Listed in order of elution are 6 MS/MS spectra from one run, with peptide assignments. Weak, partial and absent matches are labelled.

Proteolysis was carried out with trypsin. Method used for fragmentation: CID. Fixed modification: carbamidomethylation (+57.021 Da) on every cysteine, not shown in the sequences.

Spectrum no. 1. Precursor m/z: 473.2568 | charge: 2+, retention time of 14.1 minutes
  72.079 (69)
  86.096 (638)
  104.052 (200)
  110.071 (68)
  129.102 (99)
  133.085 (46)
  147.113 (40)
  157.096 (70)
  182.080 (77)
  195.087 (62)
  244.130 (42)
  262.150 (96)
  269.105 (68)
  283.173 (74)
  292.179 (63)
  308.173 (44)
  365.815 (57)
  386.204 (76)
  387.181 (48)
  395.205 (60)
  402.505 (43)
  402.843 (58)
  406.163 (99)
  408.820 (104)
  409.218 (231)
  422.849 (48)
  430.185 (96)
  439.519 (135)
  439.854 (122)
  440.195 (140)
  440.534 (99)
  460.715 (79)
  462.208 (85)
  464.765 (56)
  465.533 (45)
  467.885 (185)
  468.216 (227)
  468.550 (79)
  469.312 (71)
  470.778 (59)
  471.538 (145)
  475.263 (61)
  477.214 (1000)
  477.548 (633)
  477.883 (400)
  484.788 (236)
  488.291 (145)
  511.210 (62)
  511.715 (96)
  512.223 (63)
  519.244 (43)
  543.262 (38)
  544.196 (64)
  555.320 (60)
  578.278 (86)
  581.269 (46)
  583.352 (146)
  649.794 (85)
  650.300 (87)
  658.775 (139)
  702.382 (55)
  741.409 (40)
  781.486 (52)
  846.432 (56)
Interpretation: VGSPDFPVK
Probability correct: 40%
Fragment annotation: {"72.079": "imm. V", "129.102": "a2", "147.113": "y1", "157.096": "b2", "244.130": "b3", "386.204": "y7-H2O^2", "395.205": "y7^2", "702.382": "y6", "846.432": "y8"}

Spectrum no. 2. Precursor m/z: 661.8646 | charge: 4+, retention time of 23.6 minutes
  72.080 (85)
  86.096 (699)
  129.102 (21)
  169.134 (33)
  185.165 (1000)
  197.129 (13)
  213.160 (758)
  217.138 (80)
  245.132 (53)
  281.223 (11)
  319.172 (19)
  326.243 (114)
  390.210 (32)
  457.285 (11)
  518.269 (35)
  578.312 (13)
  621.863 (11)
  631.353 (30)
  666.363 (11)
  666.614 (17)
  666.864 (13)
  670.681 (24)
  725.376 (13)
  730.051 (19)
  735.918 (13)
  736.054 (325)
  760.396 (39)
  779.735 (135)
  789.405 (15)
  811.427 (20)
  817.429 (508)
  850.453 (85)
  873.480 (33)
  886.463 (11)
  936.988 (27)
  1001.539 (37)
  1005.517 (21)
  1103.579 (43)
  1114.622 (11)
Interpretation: unassigned

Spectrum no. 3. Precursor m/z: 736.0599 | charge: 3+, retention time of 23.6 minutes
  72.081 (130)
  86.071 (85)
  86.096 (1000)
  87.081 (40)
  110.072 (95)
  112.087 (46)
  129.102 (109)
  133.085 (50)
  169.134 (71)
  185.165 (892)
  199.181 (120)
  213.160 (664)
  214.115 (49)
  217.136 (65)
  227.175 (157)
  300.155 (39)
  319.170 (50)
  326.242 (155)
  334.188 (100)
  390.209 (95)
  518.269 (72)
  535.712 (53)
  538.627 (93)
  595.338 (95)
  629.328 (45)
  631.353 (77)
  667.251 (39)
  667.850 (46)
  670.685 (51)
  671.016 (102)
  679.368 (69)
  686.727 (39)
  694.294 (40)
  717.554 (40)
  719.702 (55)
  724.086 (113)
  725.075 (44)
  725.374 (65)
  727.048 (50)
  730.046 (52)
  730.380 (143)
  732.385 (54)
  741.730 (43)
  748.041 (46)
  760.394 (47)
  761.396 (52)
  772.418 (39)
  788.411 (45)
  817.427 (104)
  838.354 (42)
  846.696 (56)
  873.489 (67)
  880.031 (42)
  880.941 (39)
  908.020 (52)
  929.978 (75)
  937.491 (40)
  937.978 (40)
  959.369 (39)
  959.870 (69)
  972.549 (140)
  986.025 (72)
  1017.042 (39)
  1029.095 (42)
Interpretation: PVHTDADIDKIQLEIQAGSR
Probability correct: 85%
Modified residues: none; Theoretical neutral mass: 2205.1390 Da; Mass error: +8.6 ppm
Fragment annotation: {"72.081": "imm. V", "86.096": "imm. L/I", "110.072": "imm. H", "112.087": "imm. R-NH3", "169.134": "a2", "300.155": "internal-ADI", "319.170": "y3", "334.188": "b3", "390.209": "y4", "518.269": "y5", "631.353": "y6", "670.685": "y18^3", "671.016": "y18^3 M+1", "679.368": "y12^2", "730.046": "prec-H2O^3", "730.380": "prec-NH3^3", "760.394": "y7", "788.411": "b14^2", "873.489": "y8"}

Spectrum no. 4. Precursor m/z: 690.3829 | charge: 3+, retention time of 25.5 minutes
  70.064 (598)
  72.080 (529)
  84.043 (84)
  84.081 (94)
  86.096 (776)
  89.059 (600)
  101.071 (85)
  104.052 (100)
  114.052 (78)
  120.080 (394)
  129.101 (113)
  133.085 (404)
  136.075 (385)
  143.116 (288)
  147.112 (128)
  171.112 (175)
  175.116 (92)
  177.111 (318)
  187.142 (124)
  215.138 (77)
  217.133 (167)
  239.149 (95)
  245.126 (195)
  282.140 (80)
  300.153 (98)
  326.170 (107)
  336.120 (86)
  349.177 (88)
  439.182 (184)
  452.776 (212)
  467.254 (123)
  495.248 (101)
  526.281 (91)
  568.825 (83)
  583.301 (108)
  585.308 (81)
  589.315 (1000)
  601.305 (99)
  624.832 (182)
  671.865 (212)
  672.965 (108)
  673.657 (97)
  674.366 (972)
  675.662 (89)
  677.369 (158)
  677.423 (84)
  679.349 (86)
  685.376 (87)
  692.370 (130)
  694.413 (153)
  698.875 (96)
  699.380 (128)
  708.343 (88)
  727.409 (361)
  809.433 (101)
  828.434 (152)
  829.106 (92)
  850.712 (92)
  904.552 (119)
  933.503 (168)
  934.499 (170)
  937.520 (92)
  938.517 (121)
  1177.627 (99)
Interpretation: LGWKELPPEDPLLSAYIK
Probability correct: 55%
Fragment annotation: {"70.064": "imm. P", "84.043": "imm. E-H2O", "84.081": "imm. K-NH3", "86.096": "imm. L/I", "129.101": "y1-H2O", "136.075": "imm. Y", "143.116": "a2", "147.112": "y1", "171.112": "b2", "326.170": "internal-DPL", "439.182": "internal-PPED", "452.776": "y8^2", "583.301": "b10^2", "671.865": "y12^2", "679.349": "b12-H2O^2", "694.413": "y6", "727.409": "b6", "904.552": "y8"}

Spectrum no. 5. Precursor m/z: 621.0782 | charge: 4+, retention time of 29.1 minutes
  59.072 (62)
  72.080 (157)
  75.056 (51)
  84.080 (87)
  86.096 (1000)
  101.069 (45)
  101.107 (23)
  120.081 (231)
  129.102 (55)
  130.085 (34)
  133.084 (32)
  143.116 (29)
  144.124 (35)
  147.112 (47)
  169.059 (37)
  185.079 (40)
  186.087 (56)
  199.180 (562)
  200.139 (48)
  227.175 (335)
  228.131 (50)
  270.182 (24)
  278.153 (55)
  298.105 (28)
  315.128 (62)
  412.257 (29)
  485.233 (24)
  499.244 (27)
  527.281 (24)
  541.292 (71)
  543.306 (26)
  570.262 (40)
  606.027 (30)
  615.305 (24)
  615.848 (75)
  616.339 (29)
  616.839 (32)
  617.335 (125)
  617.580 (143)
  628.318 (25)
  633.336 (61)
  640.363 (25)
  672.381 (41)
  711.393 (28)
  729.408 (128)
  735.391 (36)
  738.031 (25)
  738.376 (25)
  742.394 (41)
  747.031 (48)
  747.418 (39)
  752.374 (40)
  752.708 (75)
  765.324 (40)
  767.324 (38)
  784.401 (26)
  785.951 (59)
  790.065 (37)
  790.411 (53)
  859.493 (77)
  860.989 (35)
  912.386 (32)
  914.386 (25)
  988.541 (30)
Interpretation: not identified

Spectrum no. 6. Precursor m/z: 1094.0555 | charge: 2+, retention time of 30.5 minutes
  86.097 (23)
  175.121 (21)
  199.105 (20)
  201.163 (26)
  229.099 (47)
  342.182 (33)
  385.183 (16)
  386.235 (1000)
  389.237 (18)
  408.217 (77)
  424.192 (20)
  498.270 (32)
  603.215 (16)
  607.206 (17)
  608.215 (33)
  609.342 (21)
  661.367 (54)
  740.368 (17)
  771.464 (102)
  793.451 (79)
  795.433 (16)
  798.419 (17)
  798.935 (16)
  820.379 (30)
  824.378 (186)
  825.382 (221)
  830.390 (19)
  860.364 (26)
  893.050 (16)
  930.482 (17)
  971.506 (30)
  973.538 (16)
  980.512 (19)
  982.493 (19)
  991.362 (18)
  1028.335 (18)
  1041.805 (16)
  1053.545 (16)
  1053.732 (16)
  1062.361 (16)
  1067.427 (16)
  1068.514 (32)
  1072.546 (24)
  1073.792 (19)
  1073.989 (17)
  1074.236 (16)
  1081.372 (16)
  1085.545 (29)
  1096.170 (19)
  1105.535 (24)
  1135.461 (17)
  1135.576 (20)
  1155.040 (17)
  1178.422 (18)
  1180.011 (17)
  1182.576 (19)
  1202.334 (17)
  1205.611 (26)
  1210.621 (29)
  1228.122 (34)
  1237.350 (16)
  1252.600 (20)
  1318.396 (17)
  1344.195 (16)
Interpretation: PMIGVNQELAYFYPELFR
Probability correct: 85%
Modified residues: none; Theoretical neutral mass: 2186.0870 Da; Mass error: +4.3 ppm
Fragment annotation: {"86.097": "imm. L/I", "175.121": "y1", "229.099": "b2", "342.182": "b3", "498.270": "b5", "661.367": "y5", "740.368": "b7", "971.506": "y7", "982.493": "b9", "1053.545": "b10", "1085.545": "prec-NH3^2", "1205.611": "y9"}